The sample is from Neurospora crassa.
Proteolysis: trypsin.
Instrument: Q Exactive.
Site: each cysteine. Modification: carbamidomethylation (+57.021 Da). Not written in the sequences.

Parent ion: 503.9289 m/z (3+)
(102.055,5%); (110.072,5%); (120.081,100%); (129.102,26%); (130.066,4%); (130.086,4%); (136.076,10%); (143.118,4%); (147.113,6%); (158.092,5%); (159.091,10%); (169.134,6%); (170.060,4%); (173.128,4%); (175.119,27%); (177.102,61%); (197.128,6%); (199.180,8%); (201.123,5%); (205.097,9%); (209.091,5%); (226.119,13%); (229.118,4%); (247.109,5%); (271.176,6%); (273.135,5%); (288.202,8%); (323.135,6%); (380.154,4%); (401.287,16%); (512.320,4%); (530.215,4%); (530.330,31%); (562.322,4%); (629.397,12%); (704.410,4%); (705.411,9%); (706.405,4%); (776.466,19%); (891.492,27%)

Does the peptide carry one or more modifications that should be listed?
Nope.

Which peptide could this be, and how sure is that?
GFGDNKDFVELLR
Confidence: confident
Alternatives: none close

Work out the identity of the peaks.
y(1) = 175.119 | y(2) = 288.202 | y(3) = 401.287 | y(4) = 530.330 | y(5) = 629.397 | y(6) = 776.466 | y(7) = 891.492 | b(2) = 205.097 | y(1)-NH3 = 158.092 | y(2)-NH3 = 271.176 | y(4)-H2O = 512.320 | a(2) = 177.102 | internal-VE-CO = 201.123 | internal-VE = 229.118 | imm(E) = 102.055 | imm(F) = 120.081

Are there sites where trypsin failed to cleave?
1 skipped, after K6.

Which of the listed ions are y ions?
y1, y2, y3, y4, y5, y6 and y7.